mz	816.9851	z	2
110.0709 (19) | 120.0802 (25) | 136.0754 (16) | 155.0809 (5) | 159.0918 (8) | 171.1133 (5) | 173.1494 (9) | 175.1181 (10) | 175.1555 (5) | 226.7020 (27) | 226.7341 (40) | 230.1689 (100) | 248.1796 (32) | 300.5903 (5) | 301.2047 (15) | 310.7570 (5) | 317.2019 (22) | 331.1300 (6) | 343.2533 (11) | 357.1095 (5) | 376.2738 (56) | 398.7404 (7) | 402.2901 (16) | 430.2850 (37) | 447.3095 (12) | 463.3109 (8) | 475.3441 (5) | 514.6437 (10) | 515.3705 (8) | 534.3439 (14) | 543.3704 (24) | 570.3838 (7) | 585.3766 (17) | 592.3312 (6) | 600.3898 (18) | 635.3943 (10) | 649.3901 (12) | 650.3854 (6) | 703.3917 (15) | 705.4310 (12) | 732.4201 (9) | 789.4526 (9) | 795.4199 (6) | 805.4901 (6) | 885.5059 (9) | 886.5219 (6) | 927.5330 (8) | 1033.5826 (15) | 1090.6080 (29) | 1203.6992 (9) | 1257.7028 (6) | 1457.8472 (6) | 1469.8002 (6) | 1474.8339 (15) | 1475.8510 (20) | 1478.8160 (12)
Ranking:
1) (+229.16)-SLLGPMGLTSAK(+229.16) [99%]
Mods: a TMT 6/10/11-plex tag on the N-terminus and a TMT 6/10/11-plex tag on K12 | Calculated mass: 1631.9686 Da | Precursor mass error: -7.9 ppm | Matched intensity: 48% | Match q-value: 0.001 | Residues the ladder does not order: P5-M6
What each peak is: 376.27 is y1, 447.31 is y2, 534.34 is y3, 635.39 is y4, 805.49 is y6, 1033.58 is y8, 1090.61 is y9, 1203.70 is y10, 317.20 is b1, 430.29 is b2, 543.37 is b3, 600.39 is b4, 885.51 is b7, 1257.70 is b11, 650.39 is y11-NH3++, 402.29 is a2, 515.37 is a3, 230.17 is whole tag, 886.52 is b7 M+1

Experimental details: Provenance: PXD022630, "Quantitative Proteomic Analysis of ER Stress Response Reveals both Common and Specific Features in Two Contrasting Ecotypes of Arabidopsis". Sample organism: Arabidopsis thaliana. The study compares the proteome response to endoplasmic reticulum stress, induced by tunicamycin, in seedlings of two Arabidopsis ecotypes (Col and Ler) differing in stress sensitivity, with a bzip28 bzip60 double mutant in the Col background as a further control. Untreated and treated seedlings were analysed in three biological replicates using TMT isobaric labelling, so each run holds a mix of conditions. The digest was prepared with trypsin. Fragmentation was carried out by HCD, with Q Exactive as the instrument.